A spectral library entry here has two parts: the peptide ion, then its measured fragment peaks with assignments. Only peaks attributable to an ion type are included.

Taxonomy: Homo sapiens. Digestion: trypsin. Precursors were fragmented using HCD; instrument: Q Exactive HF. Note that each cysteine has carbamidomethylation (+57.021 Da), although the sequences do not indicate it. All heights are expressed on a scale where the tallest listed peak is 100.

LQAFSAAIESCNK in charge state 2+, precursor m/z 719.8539
	120.081, Intensität 13 (imm F)
	129.102, Intensität 19 (y1-H2O)
	130.086, Intensität 8 (y1-NH3)
	147.113, Intensität 12 (y1)
	200.103, Intensität 9 (int QA)
	214.155, Intensität 7 (a2)
	225.123, Intensität 27 (b2-NH3)
	242.150, Intensität 100 (b2)
	261.156, Intensität 9 (y2)
	296.160, Intensität 5 (b3-NH3)
	306.144, Intensität 5 (int AFS)
	313.187, Intensität 54 (b3)
	421.187, Intensität 13 (y3)
	508.218, Intensität 39 (y4)
	619.251, Intensität 5 (y5-H2O)
	637.261, Intensität 34 (y5)
	654.306, Intensität 6 (y12-H2O++)
	750.345, Intensität 25 (y6)
	821.381, Intensität 30 (y7)
	892.416, Intensität 23 (y8)
	979.450, Intensität 45 (y9)
	1126.519, Intensität 30 (y10)
	1197.556, Intensität 57 (y11)
Conf.: very strong, 99%

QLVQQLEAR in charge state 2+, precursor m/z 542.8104
	158.093, Intensität 7 (y1-NH3)
	175.119, Intensität 36 (y1)
	214.155, Intensität 58 (a2)
	224.139, Intensität 42 (b2-H2O)
	225.123, Intensität 11 (b2-NH3)
	228.134, Intensität 17 (int VQ)
	242.150, Intensität 31 (b2)
	246.156, Intensität 57 (y2)
	257.125, Intensität 8 (int QQ)
	323.208, Intensität 14 (b3-H2O)
	324.191, Intensität 14 (b3-NH3)
	341.219, Intensität 17 (b3)
	363.698, Intensität 23 (y6-H2O++)
	375.199, Intensität 23 (y3)
	488.283, Intensität 31 (y4)
	533.804, Intensität 84 (prec-H2O++)
	599.316, Intensität 9 (y5-NH3)
	616.340, Intensität 59 (y5)
	726.387, Intensität 9 (y6-H2O)
	727.373, Intensität 34 (y6-NH3)
	744.398, Intensität 89 (y6)
	821.447, Intensität 8 (b7-H2O)
	843.468, Intensität 100 (y7)
	956.550, Intensität 11 (y8)
Conf.: very strong, 99%